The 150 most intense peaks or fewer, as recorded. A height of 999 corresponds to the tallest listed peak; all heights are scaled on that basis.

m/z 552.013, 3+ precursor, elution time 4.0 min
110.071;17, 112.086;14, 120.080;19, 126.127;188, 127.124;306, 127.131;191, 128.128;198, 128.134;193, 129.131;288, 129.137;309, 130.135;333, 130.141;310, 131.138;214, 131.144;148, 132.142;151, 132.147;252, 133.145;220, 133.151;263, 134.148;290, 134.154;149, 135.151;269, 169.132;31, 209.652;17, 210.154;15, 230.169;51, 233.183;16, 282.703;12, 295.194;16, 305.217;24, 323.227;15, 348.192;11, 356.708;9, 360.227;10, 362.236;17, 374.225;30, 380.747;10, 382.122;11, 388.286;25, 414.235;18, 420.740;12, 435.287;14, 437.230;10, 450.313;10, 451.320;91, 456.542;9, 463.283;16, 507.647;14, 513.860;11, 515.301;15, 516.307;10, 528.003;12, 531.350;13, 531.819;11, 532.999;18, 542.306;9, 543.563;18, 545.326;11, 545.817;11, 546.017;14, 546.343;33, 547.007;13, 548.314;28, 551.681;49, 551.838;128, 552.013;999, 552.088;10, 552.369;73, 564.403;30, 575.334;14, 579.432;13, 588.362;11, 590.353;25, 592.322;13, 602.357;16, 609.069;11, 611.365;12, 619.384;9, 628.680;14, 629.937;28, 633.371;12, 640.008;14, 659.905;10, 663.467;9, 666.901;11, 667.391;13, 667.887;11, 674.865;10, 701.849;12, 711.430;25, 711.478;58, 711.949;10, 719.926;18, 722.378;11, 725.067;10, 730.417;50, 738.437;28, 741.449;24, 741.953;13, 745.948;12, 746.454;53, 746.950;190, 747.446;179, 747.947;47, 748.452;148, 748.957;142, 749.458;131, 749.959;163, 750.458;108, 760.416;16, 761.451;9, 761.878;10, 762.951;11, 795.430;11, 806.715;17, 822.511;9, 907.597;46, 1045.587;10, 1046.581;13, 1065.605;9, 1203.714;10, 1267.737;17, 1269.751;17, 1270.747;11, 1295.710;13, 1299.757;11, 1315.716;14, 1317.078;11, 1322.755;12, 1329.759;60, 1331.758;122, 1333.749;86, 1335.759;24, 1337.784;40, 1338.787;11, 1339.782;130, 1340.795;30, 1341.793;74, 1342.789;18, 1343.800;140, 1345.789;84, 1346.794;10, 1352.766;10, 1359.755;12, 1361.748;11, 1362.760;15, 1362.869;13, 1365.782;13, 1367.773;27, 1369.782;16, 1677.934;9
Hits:
1. [+304.2071]-GTQRPVFLK[+304.2071] | 0.99
Modifications: a TMTpro tag on the N-terminus and a TMTpro tag on K9
Formula: C64[13C]14H130N16[15N]4O18
Calculated monoisotopic mass: 1653.0223 Da
Intensity explained: 62%
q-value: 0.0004
Protein match: Cation-independent mannose-6-phosphate receptor (IGF2R, P11717)
Residues: 1336-1344
Observed mass: 1653.017 Da
Residues whose order the peaks leave open: Q3-R4, P5-V6
Fragment ions: 112.086 = R-NH3 immonium | 120.080 = F immonium | 126.127 = reporter | 127.124 = reporter | 127.131 = reporter | 128.128 = reporter | 128.134 = reporter | 129.131 = reporter | 129.137 = reporter | 130.135 = reporter | 130.141 = reporter | 131.138 = reporter | 131.144 = reporter | 132.142 = reporter | 132.147 = reporter | 133.145 = reporter | 133.151 = reporter | 134.148 = reporter | 134.154 = reporter | 135.151 = reporter | 282.703 = y2++ | 305.217 = cleaved tag | 362.236 = b1+ | 374.225 = b4++ | 414.235 = b5-NH3++ | 435.287 = a2+ | 451.320 = y1+ | 463.283 = b2+ | 545.817 = b7++ | 546.343 = parent-NH3+++ | 552.013 = parent+++ | 564.403 = y2+ | 602.357 = b8++ | 711.478 = y3+ | 730.417 = b4-NH3+ | 907.597 = y5+ | 1203.714 = b8+

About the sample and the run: The analysed material came from Homo sapiens. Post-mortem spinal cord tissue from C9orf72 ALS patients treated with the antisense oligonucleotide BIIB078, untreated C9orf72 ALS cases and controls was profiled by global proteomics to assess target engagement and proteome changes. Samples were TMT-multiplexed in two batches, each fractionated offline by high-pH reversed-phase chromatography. Peptides were generated by digestion with trypsin. Fragmentation: HCD; instrument: Orbitrap Astral.